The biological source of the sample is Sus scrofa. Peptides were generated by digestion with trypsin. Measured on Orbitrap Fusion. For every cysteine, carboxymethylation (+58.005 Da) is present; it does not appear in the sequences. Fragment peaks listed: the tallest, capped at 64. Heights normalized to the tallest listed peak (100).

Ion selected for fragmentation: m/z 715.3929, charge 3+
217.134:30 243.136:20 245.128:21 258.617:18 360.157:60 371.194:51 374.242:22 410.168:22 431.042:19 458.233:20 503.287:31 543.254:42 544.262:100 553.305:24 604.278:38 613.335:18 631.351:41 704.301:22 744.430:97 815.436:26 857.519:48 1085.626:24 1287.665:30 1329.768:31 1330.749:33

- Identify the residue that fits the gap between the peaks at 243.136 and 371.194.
  The spacing of 128.058 matches glutamine (Q), whose residue mass is 128.059.

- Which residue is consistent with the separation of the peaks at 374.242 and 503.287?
  That is a gap of 129.045, so it matches glutamate (E) (residue mass 129.043).

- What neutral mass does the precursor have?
  First m/z − 1.00728, then × 3: 2143.157 Da.

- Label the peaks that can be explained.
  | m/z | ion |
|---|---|
| 374.24 | y_3 |
| 503.29 | y_4 |
| 631.35 | y_5 |
| 744.43 | y_6 |
| 857.52 | y_7 |
| 1085.63 | y_9 |
| 243.14 | b_2 |
| 371.19 | b_3 |
| 815.44 | b_7 |
| 1287.67 | b_11 |
| 613.34 | y_5-H2O |
| 553.31 | b_5-H2O |
| 217.13 | PF-CO internal |
| 245.13 | PF internal |
| 360.16 | PFD internal |
| 604.28 | PFPFD internal |

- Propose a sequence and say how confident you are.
  * LEQLSPFPFDLLLQEVQK (confidence 0.99)

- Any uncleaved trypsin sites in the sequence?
  Missed sites: 0.